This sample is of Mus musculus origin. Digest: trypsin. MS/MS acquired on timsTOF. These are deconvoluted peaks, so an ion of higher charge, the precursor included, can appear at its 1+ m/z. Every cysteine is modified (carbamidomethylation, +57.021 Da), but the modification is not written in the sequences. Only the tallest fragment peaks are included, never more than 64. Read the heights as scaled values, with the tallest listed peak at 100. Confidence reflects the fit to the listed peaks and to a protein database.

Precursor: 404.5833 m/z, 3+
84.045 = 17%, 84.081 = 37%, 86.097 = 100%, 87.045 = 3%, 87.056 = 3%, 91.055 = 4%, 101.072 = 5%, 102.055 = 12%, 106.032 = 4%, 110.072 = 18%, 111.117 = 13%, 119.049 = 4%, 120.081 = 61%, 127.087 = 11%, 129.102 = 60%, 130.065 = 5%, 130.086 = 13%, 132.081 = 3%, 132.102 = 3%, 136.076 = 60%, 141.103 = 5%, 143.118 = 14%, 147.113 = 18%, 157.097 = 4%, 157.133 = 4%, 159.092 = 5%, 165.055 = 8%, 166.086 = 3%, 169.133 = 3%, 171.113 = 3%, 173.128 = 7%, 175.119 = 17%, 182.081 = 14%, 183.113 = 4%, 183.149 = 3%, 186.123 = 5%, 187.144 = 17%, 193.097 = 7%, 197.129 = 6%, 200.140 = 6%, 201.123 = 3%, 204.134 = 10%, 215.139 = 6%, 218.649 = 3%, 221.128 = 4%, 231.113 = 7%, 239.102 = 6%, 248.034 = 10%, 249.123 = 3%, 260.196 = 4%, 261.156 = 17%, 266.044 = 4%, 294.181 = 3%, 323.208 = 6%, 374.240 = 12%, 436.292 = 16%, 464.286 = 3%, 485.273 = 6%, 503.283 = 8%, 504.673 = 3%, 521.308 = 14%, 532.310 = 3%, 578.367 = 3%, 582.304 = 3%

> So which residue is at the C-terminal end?
Lysine, K.

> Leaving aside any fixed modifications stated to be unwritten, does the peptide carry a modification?
No, nothing to report.

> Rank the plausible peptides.
GVKPITLELGGK
Confidence: very high
Lower-ranked matches: n/a

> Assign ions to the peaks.
immonium E-H2O 84.045, immonium K-NH3 84.081, immonium L/I 86.097, immonium E 102.055, a2 129.102, y1-NH3 130.086, y1 147.113, b2 157.097, b4-NH3++ 183.113, y2-H2O 186.123, y2 204.134, y3 261.156, y4 374.240, y5-H2O 485.273, y5 503.283, b6-H2O 578.367

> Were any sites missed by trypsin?
No missed cleavages.

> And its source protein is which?
4-trimethylaminobutyraldehyde dehydrogenase (Aldh9a1, Q9JLJ2), residues 247 to 258.

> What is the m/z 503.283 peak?
m/z 503.283 represents y5, namely the last 5 residues (ELGGK), charge 1+.